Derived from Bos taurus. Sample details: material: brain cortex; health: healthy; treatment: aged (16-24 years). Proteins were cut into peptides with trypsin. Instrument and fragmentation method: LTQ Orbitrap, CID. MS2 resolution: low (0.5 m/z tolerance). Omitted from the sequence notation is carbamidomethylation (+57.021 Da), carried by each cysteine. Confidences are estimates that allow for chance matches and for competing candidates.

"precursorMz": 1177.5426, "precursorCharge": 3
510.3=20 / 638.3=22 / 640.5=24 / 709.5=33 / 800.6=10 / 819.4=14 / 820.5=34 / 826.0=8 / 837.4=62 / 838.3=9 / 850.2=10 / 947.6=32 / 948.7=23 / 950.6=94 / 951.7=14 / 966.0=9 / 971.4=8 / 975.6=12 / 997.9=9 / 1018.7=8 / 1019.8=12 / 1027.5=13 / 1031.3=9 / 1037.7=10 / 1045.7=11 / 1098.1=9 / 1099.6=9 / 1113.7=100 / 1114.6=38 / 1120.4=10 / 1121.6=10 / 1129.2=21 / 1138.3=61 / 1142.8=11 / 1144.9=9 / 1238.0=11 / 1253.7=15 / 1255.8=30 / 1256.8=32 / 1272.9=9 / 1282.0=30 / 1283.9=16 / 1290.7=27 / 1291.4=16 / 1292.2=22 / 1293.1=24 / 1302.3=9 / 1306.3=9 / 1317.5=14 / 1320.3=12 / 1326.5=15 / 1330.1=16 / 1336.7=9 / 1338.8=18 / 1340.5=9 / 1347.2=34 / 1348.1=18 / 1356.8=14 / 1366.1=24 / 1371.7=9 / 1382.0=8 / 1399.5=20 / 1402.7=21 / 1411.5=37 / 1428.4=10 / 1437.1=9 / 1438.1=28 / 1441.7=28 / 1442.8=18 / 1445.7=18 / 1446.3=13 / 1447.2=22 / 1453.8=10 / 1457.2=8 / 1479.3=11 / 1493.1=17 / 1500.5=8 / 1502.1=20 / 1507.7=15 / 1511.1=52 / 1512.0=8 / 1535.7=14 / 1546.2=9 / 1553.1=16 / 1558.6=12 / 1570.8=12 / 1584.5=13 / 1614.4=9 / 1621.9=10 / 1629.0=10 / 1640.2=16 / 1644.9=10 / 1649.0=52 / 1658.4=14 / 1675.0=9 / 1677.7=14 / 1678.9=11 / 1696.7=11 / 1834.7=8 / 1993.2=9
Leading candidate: KSPLTICFPEYTGSN[Deamidated]TYEDAAAYIQAQFESK (high)
Modified residues: deamidation on N15
Formula: C158H232N36O54S
Bond coverage: 16 of 30
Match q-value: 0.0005
Protein's organism: Bos taurus
Fragment annotation:
1113.7 y9
950.6 y8
837.4 y7
1138.3 b20^2+
1511.1 b27^2+
1114.6 y9 13C
1411.5 b25^2+
820.5 y7-NH3
709.5 y6
947.6 b8
1255.8 y11
1441.7 y13
640.5 b6
1366.1 y24^2+
948.7 b8 13C
1447.2 b26^2+
638.3 y5
510.3 y4
1442.8 y13 13C
1291.4 b23^2+
1658.4 y29^2+
951.7 y8 13C
819.4 y7-H2O
1446.3 y25^2+
1570.8 y14
975.6 y17^2+
1045.7 b18^2+
1696.7 b15
800.6 b7
1098.1 y20^2+
838.3 y7 13C
1336.7 b11